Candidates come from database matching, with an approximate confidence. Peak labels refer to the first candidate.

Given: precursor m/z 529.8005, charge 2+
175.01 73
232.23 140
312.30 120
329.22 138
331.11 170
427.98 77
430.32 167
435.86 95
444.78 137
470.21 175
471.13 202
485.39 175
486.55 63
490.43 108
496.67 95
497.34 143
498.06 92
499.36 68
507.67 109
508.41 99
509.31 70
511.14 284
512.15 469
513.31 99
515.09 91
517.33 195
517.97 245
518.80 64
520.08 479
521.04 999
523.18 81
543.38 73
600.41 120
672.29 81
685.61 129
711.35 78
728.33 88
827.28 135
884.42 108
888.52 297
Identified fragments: 175.01 [y1], 232.23 [y2], 331.11 [y3], 430.32 [y4], 543.38 [y5], 600.41 [y6], 888.52 [y9], 444.78 [y9++], 728.33 [b8], 884.42 [b10], 499.36 [b6-NH3], 711.35 [b8-NH3], 521.04 [prec-H2O++]
Proposed peptide: AVSNSGLVVGR
Confidence in the match: 0.99
Modifications: none
Calculated mass: 1057.5880 Da
Matched intensity: 38%
Cleavages seen: 7 of 10
Residues whose order the peaks leave open: A1-V2, S3-S5

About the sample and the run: The study covers Bathymodiolus thermophilus and Bathymodiolus azoricus. Sample conditions: material: gill tissue. Proteolytic enzyme: trypsin. Expect fragment mass errors of up to 0.5 m/z.